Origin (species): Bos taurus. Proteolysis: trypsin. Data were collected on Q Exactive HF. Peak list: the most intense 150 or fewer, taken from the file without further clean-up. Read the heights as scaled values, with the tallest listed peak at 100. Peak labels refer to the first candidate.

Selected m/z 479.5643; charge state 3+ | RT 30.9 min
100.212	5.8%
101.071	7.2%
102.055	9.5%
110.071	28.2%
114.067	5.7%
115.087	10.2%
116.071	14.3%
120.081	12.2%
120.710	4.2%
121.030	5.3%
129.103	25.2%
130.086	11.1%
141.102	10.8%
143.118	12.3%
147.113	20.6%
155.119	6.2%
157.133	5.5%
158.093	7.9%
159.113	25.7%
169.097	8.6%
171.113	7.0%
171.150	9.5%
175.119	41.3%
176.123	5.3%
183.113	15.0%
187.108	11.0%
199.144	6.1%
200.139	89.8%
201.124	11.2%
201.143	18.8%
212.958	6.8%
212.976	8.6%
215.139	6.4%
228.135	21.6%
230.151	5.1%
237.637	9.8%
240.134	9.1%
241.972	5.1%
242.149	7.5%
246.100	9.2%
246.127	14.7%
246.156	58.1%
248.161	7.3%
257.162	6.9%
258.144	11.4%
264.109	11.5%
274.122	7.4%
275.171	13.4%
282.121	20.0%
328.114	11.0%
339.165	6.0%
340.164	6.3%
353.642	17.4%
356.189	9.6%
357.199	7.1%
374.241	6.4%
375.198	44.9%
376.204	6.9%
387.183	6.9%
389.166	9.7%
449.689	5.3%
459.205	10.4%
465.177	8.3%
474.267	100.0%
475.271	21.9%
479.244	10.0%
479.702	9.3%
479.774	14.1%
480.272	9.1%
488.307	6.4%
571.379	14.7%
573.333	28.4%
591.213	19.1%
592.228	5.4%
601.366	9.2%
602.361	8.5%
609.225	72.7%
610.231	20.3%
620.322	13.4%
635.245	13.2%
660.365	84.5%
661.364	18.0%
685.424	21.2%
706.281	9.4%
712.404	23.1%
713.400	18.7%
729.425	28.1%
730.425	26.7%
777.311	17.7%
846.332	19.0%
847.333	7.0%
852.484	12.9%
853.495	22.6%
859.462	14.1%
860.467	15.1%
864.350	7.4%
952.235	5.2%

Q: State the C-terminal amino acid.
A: Arginine, i.e. R.

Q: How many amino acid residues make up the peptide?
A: A total of 14 residues.

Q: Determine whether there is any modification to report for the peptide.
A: None to report.

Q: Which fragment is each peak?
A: 175.119 y_1 +R; 246.156 y_2 +A; 375.198 y_3 +E; 474.267 y_4 +V; 237.637 y_4(2+); 573.333 y_5 +V; 660.365 y_6 +S; 282.121 b_3 +GSH; 609.225 b_6 +PDD; 706.281 b_7 +P; 353.642 b_7(2+); 777.311 b_8 +A; 389.166 b_8(2+); 864.350 b_9 +S; 158.093 y_1-17; 357.199 y_7-18(2+); 264.109 b_3-18; 591.213 b_6-18; 846.332 b_9-18; 141.102 PA-28 internal; 159.113 SV-28 internal; 169.097 PA internal; 171.150 VV-28 internal; 187.108 SV internal; 199.144 VV internal; 240.134 ASV-18 internal; 258.144 ASV internal; 328.114 PDD internal; 102.055 imm E; 110.071 imm H; 176.123 y_1+i; 376.204 y_3+i; 475.271 y_4+i; 610.231 b_6+i; 661.364 y_6+i; 847.333 b_9-18+i

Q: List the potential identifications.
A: GSHPDDPASVVEAR
ID confidence: confident, 99%
Also possible: n/a

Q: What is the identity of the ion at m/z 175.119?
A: It is y_1 at m/z 175.119: the last residue (R), charge 1+.